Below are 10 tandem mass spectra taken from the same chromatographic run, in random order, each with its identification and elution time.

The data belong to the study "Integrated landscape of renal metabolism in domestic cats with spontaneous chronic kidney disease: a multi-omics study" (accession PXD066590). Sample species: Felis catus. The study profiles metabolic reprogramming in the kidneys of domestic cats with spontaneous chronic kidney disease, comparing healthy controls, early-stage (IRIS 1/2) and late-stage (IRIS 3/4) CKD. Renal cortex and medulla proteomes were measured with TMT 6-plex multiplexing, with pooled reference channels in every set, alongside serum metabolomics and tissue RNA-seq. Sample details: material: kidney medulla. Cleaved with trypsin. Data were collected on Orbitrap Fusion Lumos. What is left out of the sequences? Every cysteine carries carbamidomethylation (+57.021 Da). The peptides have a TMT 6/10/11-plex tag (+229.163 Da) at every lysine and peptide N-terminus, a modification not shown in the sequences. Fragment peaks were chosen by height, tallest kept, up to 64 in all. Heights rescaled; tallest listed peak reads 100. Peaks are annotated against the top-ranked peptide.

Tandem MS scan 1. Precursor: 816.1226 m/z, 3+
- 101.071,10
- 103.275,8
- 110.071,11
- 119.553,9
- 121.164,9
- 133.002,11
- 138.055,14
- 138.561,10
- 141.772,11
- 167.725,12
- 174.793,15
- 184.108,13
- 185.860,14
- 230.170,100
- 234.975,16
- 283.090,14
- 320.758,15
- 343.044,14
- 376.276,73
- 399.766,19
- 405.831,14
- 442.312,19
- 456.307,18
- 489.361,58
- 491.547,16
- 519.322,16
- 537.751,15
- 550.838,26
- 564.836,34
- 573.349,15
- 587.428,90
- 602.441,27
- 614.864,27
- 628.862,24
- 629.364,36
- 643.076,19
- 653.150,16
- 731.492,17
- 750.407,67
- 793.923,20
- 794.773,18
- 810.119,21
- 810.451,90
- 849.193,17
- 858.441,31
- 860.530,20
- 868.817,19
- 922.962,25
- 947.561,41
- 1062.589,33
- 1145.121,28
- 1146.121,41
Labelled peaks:
- 376.276: y1 +K
- 489.361: y2 +L
- 602.441: y3 +L
- 731.492: y4 +E
- 860.530: y5 +E
- 947.561: y6 +S
- 1062.589: y7 +D
- 587.428: b1 +K
- 399.766: b3++ +PN
- 456.307: b4++ +I
- 564.836: b6++ +GC
- 628.862: b7++ +Q
- 750.407: b9++ +QD
- 793.923: b10++ +S
- 858.441: b11++ +E
- 922.962: b12++ +E
- 810.119: prec-H2O+++
- 810.451: prec-NH3+++
- 101.071: Imm-Q
- 230.170: cleaved tag
- 629.364: b7++ isotope
Likeliest peptide: KPNIGCQQDSEELLK
Assignment confidence: confident
RT: 68.0 min

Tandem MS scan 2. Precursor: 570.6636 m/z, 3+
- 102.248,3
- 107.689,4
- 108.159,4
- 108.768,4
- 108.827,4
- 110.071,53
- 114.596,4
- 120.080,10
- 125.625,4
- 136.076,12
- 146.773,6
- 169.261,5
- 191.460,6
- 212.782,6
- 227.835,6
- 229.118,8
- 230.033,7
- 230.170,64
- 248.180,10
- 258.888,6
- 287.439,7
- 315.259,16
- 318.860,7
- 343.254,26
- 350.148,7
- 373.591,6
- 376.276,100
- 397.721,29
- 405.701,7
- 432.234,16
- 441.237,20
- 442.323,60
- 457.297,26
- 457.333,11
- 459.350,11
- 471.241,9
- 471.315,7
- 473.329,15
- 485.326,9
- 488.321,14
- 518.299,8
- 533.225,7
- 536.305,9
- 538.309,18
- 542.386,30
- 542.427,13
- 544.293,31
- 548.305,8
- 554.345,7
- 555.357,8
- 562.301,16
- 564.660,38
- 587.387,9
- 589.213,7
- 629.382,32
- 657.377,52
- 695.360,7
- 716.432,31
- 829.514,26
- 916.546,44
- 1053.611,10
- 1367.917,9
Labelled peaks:
- 488.321: y4
- 587.387: y5 +V
- 716.432: y6 +E
- 829.514: y7 +L
- 916.546: y8 +S
- 1053.611: y9 +H
- 544.293: b3 +EQG
- 657.377: b4 +I
- 397.721: b5++ +H
- 441.237: b6++ +S
- 562.301: b8++ +LE
- 518.299: y9-H2O++
- 432.234: b6-H2O++
- 629.382: a4
- 564.660: prec-H2O+++
- 110.071: Imm-H
- 230.170: cleaved tag
Likeliest peptide: EQGIHSLEVLVTR
Assignment confidence: confident
RT: 91.7 min

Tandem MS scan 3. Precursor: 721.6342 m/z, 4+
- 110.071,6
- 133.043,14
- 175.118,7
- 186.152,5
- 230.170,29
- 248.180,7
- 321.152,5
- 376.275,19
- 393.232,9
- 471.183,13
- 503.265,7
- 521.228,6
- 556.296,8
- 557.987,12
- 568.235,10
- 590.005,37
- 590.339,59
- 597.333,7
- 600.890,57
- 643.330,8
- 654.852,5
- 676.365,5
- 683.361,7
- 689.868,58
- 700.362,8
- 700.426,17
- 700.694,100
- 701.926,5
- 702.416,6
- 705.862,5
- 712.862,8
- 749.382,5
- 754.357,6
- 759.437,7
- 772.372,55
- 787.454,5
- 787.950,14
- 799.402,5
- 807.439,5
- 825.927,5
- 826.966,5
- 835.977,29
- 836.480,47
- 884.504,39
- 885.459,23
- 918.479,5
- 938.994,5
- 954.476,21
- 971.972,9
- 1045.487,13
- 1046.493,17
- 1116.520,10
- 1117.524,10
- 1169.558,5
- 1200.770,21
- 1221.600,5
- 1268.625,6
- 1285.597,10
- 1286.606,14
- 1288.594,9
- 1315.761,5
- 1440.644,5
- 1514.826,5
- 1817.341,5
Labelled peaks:
- 376.275: y1 +K
- 1200.770: y6
- 600.890: y6++
- 701.926: y8++ +SD
- 787.454: y10++ +GN
- 835.977: y11++ +P
- 884.504: y12++ +P
- 590.005: y12+++
- 393.232: b1 +Y
- 556.296: b2 +Y
- 643.330: b3 +S
- 772.372: b4 +E
- 885.459: b5 +L
- 1045.487: b6 +C
- 1116.520: b7 +A
- 826.966: y11-H2O++
- 754.357: b4-H2O
- 471.183: PGNSD internal
- 568.235: PPGNSD internal
- 133.043: Imm-C(cam)
- 230.170: cleaved tag
- 590.339: y12+++ isotope
- 836.480: y11++ isotope
- 1046.493: b6 isotope
- 1117.524: b7 isotope
Likeliest peptide: YYSELCAPPGNSDPEQLKK
Assignment confidence: confident
RT: 90.9 min

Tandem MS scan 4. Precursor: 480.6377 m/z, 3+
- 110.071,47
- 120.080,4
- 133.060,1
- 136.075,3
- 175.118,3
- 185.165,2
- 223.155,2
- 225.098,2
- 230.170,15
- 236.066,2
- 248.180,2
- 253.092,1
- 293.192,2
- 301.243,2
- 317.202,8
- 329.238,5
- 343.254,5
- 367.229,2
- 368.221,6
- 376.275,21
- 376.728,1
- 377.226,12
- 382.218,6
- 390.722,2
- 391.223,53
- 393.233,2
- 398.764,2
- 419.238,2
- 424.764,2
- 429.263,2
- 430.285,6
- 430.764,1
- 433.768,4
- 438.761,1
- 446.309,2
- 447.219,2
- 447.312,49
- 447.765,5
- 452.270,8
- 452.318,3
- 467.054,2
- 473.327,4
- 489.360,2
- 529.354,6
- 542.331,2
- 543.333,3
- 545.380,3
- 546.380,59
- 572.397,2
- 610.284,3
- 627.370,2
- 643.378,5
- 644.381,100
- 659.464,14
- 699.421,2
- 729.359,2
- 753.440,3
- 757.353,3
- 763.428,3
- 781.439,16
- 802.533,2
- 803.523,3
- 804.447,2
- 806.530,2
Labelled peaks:
- 376.275: y1 +K
- 447.312: y2 +A
- 546.380: y3 +V
- 659.464: y4 +L
- 398.764: y5++ +H
- 329.238: b1 +V
- 430.285: b2 +T
- 529.354: b3 +V
- 644.381: b4 +D
- 781.439: b5 +H
- 391.223: b5++
- 447.765: b6++ +L
- 763.428: b5-H2O
- 382.218: b5-H2O++
- 438.761: b6-H2O++
- 301.243: a1
- 753.440: a5
- 225.098: DH-CO internal
- 253.092: DH internal
- 110.071: Imm-H
- 230.170: cleaved tag
Likeliest peptide: VTVDHLVAK
Assignment confidence: confident
RT: 49.7 min

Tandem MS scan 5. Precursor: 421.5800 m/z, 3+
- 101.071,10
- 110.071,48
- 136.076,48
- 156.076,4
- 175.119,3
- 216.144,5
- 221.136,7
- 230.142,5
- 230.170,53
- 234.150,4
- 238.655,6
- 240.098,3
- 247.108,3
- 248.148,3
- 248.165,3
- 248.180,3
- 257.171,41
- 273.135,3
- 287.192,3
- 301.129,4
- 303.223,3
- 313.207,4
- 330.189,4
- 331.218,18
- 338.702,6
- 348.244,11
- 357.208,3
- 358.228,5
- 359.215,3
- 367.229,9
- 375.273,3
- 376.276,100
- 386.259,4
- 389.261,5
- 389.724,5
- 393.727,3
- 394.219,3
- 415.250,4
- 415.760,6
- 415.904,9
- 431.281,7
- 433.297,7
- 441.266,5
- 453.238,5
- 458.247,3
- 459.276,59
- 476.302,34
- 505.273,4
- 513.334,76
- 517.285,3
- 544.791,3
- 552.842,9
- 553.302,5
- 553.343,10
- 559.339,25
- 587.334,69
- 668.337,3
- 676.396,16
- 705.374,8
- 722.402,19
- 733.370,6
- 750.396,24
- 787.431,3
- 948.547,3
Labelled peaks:
- 376.276: y1 +K
- 513.334: y2 +H
- 257.171: y2++
- 676.396: y3 +Y
- 338.702: y3++
- 287.192: b1 +G
- 415.250: b2 +Q
- 587.334: b4 +TA
- 750.396: b5 +Y
- 330.189: y3-NH3++
- 733.370: b5-NH3
- 559.339: a4
- 722.402: a5
- 415.904: prec-NH3+++
- 273.135: YH-CO internal
- 301.129: YH internal
- 101.071: Imm-Q
- 110.071: Imm-H
- 136.076: Imm-Y
- 230.170: cleaved tag
Likeliest peptide: GQTAYHK
Assignment confidence: fairly confident
RT: 17.9 min

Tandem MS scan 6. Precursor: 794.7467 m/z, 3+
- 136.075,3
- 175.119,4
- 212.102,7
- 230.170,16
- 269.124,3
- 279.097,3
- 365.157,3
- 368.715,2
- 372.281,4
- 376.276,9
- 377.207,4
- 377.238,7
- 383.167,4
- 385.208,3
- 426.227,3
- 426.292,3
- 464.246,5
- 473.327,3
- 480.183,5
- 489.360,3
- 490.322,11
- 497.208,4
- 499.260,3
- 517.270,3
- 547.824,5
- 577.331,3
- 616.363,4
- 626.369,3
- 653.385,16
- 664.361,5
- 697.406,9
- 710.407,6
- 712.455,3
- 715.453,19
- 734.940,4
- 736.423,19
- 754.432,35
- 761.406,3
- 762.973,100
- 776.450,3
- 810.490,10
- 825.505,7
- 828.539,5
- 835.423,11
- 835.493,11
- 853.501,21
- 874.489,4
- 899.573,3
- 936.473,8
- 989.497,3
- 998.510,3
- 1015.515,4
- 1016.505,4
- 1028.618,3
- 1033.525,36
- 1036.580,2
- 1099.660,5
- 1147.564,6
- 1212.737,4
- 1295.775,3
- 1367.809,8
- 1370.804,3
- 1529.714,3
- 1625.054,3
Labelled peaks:
- 175.119: y1 +R
- 464.246: y4 +TTS
- 577.331: y5 +L
- 664.361: y6 +S
- 835.423: y8 +GN
- 936.473: y9 +T
- 1033.525: y10 +P
- 517.270: y10++
- 1147.564: y11 +N
- 1529.714: y15
- 377.238: b1 +F
- 490.322: b2 +L
- 653.385: b3 +Y
- 754.432: b4 +T
- 853.501: b5 +V
- 1015.515: y10-H2O
- 1016.505: y10-NH3
- 736.423: b4-H2O
- 835.493: b5-H2O
- 825.505: a5
- 212.102: PN internal
- 269.124: PNG internal
- 383.167: PNGN internal
- 497.208: PNGNN internal
- 136.075: Imm-Y
- 230.170: cleaved tag
Likeliest peptide: FLYTVPNGNNPTGNSLTTSR
Assignment confidence: confident
RT: 113.8 min

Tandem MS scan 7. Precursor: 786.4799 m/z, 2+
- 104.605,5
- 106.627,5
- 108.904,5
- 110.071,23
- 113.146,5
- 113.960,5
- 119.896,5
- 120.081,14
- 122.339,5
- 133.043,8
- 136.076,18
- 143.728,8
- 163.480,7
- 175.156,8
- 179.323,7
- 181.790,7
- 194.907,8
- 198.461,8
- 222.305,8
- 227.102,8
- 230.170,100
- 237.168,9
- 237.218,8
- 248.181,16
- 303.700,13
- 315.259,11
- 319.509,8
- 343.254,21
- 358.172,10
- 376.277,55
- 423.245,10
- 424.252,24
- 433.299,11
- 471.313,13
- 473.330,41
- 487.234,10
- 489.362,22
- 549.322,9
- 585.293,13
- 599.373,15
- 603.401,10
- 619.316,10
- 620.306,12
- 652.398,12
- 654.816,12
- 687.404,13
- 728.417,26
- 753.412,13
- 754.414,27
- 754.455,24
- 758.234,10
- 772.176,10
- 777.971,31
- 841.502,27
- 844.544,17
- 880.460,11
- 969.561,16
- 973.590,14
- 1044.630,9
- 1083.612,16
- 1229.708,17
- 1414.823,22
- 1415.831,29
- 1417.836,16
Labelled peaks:
- 376.277: y1 +K
- 489.362: y2 +L
- 603.401: y3 +N
- 844.544: y5 +LQ
- 973.590: y6 +E
- 1229.708: y8 +QQ
- 343.254: b1 +L
- 471.313: b2 +Q
- 599.373: b3 +Q
- 728.417: b4 +E
- 841.502: b5 +L
- 969.561: b6 +Q
- 1083.612: b7 +N
- 315.259: a1
- 777.971: prec-NH3++
- 230.170: cleaved tag
Likeliest peptide: LQQELQNLK
Assignment confidence: confident
RT: 105.3 min

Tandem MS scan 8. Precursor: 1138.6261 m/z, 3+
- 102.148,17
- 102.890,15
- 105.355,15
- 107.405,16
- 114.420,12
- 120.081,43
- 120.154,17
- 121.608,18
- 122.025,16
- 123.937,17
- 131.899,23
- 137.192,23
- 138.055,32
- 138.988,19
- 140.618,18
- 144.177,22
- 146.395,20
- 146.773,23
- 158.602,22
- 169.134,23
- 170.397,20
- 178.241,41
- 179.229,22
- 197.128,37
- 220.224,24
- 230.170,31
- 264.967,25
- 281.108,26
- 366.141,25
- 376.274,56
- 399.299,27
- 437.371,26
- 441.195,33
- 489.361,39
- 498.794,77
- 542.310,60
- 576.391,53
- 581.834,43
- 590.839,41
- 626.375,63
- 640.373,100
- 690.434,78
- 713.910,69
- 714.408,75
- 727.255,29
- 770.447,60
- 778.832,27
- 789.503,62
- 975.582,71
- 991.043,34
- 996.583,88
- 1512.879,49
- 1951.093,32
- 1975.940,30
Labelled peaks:
- 376.274: y1 +K
- 489.361: y2 +L
- 576.391: y3 +S
- 690.434: y4 +N
- 789.503: y5 +V
- 975.582: y6 +W
- 996.583: b6
- 498.794: b6++
- 542.310: b7++ +S
- 590.839: b8++ +P
- 640.373: b9++ +V
- 713.910: b10++ +F
- 770.447: b11++ +L
- 581.834: b8-H2O++
- 169.134: PV-CO internal
- 197.128: PV internal
- 441.195: PVED internal
- 120.081: Imm-F
- 230.170: cleaved tag
- 714.408: b10++ isotope
Likeliest peptide: RPVLWDSPVFLPVEDPSFQWVNSLK
Assignment confidence: confident
RT: 157.6 min

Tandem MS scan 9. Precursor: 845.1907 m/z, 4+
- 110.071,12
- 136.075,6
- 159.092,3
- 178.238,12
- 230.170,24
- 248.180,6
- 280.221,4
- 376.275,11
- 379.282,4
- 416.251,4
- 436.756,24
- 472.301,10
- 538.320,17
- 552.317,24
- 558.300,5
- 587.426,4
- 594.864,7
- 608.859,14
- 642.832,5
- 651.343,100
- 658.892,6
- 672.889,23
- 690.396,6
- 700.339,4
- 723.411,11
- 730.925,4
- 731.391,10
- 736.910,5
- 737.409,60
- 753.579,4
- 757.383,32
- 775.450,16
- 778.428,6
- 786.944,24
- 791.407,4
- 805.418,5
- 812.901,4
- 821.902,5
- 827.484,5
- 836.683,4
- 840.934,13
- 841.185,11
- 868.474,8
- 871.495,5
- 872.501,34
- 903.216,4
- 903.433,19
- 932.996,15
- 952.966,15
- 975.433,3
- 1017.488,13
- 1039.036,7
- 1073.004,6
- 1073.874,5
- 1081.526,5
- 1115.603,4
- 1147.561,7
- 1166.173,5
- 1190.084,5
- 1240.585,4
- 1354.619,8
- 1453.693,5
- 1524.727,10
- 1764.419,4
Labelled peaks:
- 376.275: y1 +K
- 690.396: y4 +EAN
- 805.418: y5 +D
- 1115.603: y8 +PGR
- 558.300: y8++
- 651.343: y9++ +W
- 757.383: y11++ +PD
- 821.902: y12++ +E
- 903.433: y13++ +Y
- 952.966: y14++ +V
- 1017.488: y15++ +E
- 1081.526: y16++ +Q
- 587.426: b1 +K
- 472.301: b4++ +LNE
- 552.317: b5++ +C
- 608.859: b6++ +L
- 672.889: b7++ +Q
- 737.409: b8++ +E
- 786.944: b9++ +V
- 868.474: b10++ +Y
- 932.996: b11++ +E
- 1039.036: b13++ +PD
- 642.832: y9-NH3++
- 700.339: y10-NH3++
- 812.901: y12-H2O++
- 1073.004: y16-NH3++
- 778.428: b9-NH3++
- 840.934: prec-NH3++++
- 136.075: Imm-Y
- 159.092: Imm-W
- 230.170: cleaved tag
- 841.185: prec-NH3++++ isotope
Likeliest peptide: KLNECLQEVYEPDWPGRDEANK
Assignment confidence: confident
RT: 107.9 min

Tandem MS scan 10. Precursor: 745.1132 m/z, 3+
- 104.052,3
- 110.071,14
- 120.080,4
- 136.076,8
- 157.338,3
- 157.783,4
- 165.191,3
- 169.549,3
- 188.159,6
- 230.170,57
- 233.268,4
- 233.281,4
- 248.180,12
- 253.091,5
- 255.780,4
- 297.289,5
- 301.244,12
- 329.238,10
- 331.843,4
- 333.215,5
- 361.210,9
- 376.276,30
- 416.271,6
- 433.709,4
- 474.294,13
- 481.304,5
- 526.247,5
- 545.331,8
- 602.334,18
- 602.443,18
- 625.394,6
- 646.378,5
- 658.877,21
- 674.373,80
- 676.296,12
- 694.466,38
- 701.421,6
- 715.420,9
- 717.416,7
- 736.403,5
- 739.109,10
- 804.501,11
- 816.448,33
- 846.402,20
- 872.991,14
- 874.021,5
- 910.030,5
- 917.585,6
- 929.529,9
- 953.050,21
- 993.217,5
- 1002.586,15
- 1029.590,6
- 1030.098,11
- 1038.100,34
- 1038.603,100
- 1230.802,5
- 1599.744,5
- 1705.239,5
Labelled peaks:
- 376.276: y1 +K
- 602.443: y3 +LL
- 804.501: y5 +SD
- 917.585: y6 +L
- 694.466: y8++ +LK
- 874.021: y11++ +DED
- 953.050: y13++ +SA
- 329.238: b1 +V
- 416.271: b2 +S
- 602.334: b4 +AD
- 846.402: b6 +ED
- 658.877: b8++ +LK
- 715.420: b9++ +L
- 816.448: b11++ +SD
- 872.991: b12++ +L
- 929.529: b13++ +L
- 301.244: a1
- 739.109: prec-H2O+++
- 230.170: cleaved tag
Likeliest peptide: VSADEDLKLSDLLK
Assignment confidence: confident
RT: 130.0 min